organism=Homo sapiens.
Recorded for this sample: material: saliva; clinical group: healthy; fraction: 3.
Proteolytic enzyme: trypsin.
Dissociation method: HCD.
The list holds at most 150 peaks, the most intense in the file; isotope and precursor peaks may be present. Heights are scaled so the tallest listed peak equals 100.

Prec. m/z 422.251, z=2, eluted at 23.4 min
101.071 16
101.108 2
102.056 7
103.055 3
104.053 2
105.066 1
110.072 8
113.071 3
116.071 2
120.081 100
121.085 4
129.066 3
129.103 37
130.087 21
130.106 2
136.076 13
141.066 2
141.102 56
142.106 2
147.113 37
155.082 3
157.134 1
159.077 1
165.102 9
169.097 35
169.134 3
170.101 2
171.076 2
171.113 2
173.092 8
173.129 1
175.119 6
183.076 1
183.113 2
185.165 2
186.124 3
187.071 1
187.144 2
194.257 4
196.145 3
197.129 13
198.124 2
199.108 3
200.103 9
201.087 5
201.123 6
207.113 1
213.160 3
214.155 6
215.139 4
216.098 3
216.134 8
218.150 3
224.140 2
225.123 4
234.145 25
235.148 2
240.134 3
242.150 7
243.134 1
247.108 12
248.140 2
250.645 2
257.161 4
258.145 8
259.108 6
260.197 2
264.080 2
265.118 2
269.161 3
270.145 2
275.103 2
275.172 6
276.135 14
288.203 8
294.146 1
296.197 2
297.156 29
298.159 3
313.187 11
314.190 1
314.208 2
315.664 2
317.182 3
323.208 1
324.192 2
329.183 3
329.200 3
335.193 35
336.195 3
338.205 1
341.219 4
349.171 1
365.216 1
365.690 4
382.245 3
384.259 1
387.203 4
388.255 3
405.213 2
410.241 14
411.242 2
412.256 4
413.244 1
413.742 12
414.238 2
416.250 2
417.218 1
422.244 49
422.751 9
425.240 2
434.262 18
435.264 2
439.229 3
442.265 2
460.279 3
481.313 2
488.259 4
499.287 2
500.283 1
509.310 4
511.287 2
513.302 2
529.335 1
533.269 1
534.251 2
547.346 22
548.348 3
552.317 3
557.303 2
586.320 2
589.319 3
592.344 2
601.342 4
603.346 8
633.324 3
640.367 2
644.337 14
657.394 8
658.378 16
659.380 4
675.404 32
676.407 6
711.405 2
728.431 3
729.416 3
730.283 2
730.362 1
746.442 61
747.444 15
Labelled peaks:
m/z 147.113: y1
m/z 234.145: y2
m/z 335.193: y3
m/z 434.262: y4
m/z 547.346: y5
m/z 675.404: y6
m/z 338.205: y6++
m/z 746.442: y7
m/z 169.097: b2
m/z 297.156: b3
m/z 410.241: b4
m/z 509.310: b5
m/z 129.103: y1-H2O
m/z 130.087: y1-NH3
m/z 216.134: y2-H2O
m/z 317.182: y3-H2O
m/z 416.250: y4-H2O
m/z 529.335: y5-H2O
m/z 657.394: y6-H2O
m/z 658.378: y6-NH3
m/z 329.200: y6-H2O++
m/z 728.431: y7-H2O
m/z 729.416: y7-NH3
m/z 592.344: b6-H2O
m/z 141.102: a2
m/z 269.161: a3
m/z 382.245: a4
m/z 481.313: a5
m/z 413.244: precursor-H2O++
m/z 413.742: precursor-NH3++
m/z 173.129: internal-VT-CO
m/z 183.113: internal-VT-H2O
m/z 185.165: internal-LV-CO
m/z 200.103: internal-AQ
m/z 201.123: internal-VT
m/z 213.160: internal-LV
m/z 214.155: internal-QL-CO
m/z 242.150: internal-QL
m/z 296.197: internal-LVT-H2O
m/z 313.187: internal-AQL
m/z 314.208: internal-LVT
m/z 341.219: internal-QLV
m/z 412.256: internal-AQLV
m/z 442.265: internal-QLVT
m/z 101.071: immonium Q
m/z 101.108: immonium K
m/z 130.106: y1-H2O iso1
m/z 142.106: a2 iso1
m/z 170.101: b2 iso1
m/z 235.148: y2 iso1
m/z 298.159: b3 iso1
m/z 314.190: internal-AQL iso1
m/z 336.195: y3 iso1
m/z 411.242: b4 iso1
m/z 435.264: y4 iso1
m/z 548.348: y5 iso1
m/z 659.380: y6-NH3 iso1
m/z 676.407: y6 iso1
m/z 747.444: y7 iso1
Hits:
- PAQLVTSK, probability 0.99
Mods: none
Elemental formula: C37H66N10O12
Intensity explained: 57%
Bond coverage: 7 of 7
From protein: Polypeptide N-acetylgalactosaminyltransferase 16 (GALNT16, Q8N428)
Measured neutral mass: 842.487 Da
Stretches of unproven order: none